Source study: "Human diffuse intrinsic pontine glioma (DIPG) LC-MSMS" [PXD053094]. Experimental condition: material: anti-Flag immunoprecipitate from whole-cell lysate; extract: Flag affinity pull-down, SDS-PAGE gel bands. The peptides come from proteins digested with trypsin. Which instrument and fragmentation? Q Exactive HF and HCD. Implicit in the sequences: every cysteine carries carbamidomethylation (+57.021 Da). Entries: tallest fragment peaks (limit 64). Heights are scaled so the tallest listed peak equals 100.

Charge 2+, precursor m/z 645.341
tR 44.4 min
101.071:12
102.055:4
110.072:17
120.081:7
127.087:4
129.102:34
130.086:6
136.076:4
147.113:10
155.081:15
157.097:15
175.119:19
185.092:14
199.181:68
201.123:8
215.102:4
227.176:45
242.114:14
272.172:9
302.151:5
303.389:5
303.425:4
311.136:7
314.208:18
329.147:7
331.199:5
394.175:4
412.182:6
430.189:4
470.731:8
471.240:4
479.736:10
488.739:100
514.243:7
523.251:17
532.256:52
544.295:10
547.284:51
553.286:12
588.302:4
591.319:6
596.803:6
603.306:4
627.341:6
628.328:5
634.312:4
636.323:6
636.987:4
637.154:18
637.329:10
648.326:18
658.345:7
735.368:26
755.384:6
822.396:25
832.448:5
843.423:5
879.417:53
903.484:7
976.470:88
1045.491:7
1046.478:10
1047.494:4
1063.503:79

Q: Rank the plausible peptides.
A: IISPGSSTPSSTR (secure, 99%)

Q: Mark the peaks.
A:
175.119	y1 +R
547.284	y5
648.326	y6 +T
735.368	y7 +S
822.396	y8 +S
879.417	y9 +G
976.470	y10 +P
488.739	y10^2+
1063.503	y11 +S
532.256	y11^2+
227.176	b2 +II
314.208	b3 +S
479.736	y10-H2O^2+
1045.491	y11-H2O
1046.478	y11-NH3
523.251	y11-H2O^2+
199.181	a2
127.087	internal-PG-CO
155.081	internal-PG
157.097	internal-SP-CO
185.092	internal-SP
201.123	internal-IS
242.114	internal-SPG
329.147	internal-SPGS

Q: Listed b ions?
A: b2 and b3.

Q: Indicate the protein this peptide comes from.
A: Regulation of nuclear pre-mRNA domain-containing protein 2 (RPRD2, Q5VT52), residues 756 to 768.

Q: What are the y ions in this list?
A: y1, y5, y6, y7, y8, y9, y10 and y11.